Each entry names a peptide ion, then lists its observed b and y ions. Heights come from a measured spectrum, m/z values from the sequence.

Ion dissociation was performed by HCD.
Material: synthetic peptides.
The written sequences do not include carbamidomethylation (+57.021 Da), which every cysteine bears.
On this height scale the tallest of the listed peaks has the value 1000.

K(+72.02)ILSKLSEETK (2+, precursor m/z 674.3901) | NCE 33
mz=147.11 | height=164 | label=y1
mz=248.16 | height=31 | label=y2
mz=314.21 | height=238 | label=b2
mz=377.20 | height=111 | label=y3
mz=514.32 | height=348 | label=b4
mz=517.79 | height=98 | label=y9²⁺
mz=574.33 | height=23 | label=y10²⁺
mz=834.46 | height=465 | label=y7
mz=1034.57 | height=1000 | label=y9
mz=1147.66 | height=209 | label=y10

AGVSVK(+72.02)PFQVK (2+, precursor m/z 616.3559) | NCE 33
mz=129.07 | height=339 | label=b2
mz=147.11 | height=225 | label=y1
mz=228.13 | height=171 | label=b3
mz=246.18 | height=85 | label=y2
mz=315.17 | height=699 | label=b4
mz=374.24 | height=60 | label=y3
mz=409.74 | height=117 | label=y6²⁺
mz=459.28 | height=33 | label=y7²⁺
mz=521.31 | height=57 | label=y4
mz=614.35 | height=72 | label=b6
mz=618.36 | height=1000 | label=y5
mz=818.48 | height=473 | label=y6
mz=858.47 | height=29 | label=b8
mz=917.55 | height=164 | label=y7
mz=1004.58 | height=345 | label=y8

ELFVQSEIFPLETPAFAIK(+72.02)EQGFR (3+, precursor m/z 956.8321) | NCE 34
mz=175.12 | height=160 | label=y1
mz=243.13 | height=348 | label=b2
mz=322.19 | height=67 | label=y2
mz=379.21 | height=166 | label=y3
mz=390.20 | height=294 | label=b3
mz=475.26 | height=27 | label=y7²⁺
mz=489.27 | height=110 | label=b4
mz=507.27 | height=253 | label=y4
mz=617.33 | height=45 | label=b5
mz=636.31 | height=360 | label=y5
mz=668.36 | height=64 | label=y11²⁺
mz=704.36 | height=86 | label=b6
mz=833.40 | height=100 | label=b7
mz=836.43 | height=605 | label=y6
mz=946.49 | height=143 | label=b8
mz=949.51 | height=508 | label=y7
mz=1020.55 | height=504 | label=y8
mz=1093.56 | height=89 | label=b9
mz=1167.62 | height=452 | label=y9
mz=1238.65 | height=195 | label=y10
mz=1335.71 | height=1000 | label=y11
mz=1436.75 | height=188 | label=y12
mz=1565.80 | height=124 | label=y13
mz=1678.88 | height=32 | label=y14
mz=1775.93 | height=62 | label=y15